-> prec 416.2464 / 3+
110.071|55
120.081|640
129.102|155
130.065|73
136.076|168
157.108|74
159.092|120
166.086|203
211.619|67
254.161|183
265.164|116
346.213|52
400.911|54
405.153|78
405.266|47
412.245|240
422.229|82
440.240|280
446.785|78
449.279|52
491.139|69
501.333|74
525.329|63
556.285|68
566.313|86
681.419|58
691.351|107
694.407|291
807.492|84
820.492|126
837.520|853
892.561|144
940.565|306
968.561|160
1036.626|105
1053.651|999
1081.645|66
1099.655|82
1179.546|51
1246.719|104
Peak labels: [(166.086, "y1"), (566.313, "y4"), (694.407, "y5"), (807.492, "y6"), (254.161, "b2"), (440.240, "b3"), (681.419, "b5"), (837.520, "b6"), (968.561, "b7"), (1081.645, "b8"), (422.229, "b3-18"), (211.619, "b3-18^2"), (820.492, "b6-17"), (412.245, "a3"), (940.565, "a7"), (1053.651, "a8"), (1246.719, "precursor"), (120.081, "immonium F"), (159.092, "immonium W")]
Best candidate: RPWIKRMIF (near certain, 99%)
Modifications: none
Elemental formula: C60H95N17O10S
Precursor error: +0.4 ppm
Matched intensity: 74%
Bonds covered: 7 of 8
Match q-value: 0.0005
Source protein: Adipocyte plasma membrane-associated protein (APMAP, Q9HDC9)
Position in protein: 338-346
Protein's organism: Homo sapiens
Observed mass: 1245.717 Da
Order not fixed by the main ion series: R1-P2

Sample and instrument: Derived from Homo sapiens. Sample conditions: material: lung tumor tissue; clinical group: non-small cell lung carcinoma; extract: MHC class I immunoprecipitation (W6/32), eluted peptides. The peptides under study were measured in the absence of a protease digestion step. Acquired on orbitrap.